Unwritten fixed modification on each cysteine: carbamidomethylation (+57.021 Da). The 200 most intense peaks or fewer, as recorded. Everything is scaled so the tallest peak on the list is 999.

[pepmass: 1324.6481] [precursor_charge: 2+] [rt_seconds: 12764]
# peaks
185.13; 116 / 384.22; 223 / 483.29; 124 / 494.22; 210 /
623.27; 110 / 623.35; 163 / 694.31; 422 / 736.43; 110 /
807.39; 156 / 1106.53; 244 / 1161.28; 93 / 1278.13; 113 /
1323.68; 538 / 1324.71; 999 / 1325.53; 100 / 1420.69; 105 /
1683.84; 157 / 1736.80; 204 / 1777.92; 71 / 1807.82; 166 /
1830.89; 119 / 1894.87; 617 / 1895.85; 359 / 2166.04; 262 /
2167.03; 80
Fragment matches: 185.13: b2 | 384.22: b4 | 483.29: b5 | 494.22: y4 | 623.27: y5 | 623.35: b7-H2O | 694.31: y6 | 736.43: b8-H2O | 807.39: y7 | 1106.53: y10 | 1420.69: y13 | 1736.80: y16 | 1807.82: y17 | 1894.87: y18 | 1895.85: y18 M+1 | 2166.04: y21 | 2167.03: y21 M+1
Sequence: AIAQVGTISANSDNSIGEIIAEAM(+15.99)EK
Reliability: probable
Mods: oxidation on M24; Formula: C110H186N30O43S; Theoretical neutral mass: 2647.3011 Da; Precursor error: -7.3 ppm; Share of listed intensity explained: 63%; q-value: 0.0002; Precursor neutral mass: 2647.282 Da

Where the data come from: Species: Pseudomonas putida KT2440. Experimental condition: strain: PaW85 (KT2440 isogenic); material: whole cells; genotype: wild type; medium: M9 glucose + casamino acids; time: mid-log phase. The sample was digested using trypsin. What were the spectra measured on? LTQ Orbitrap XL.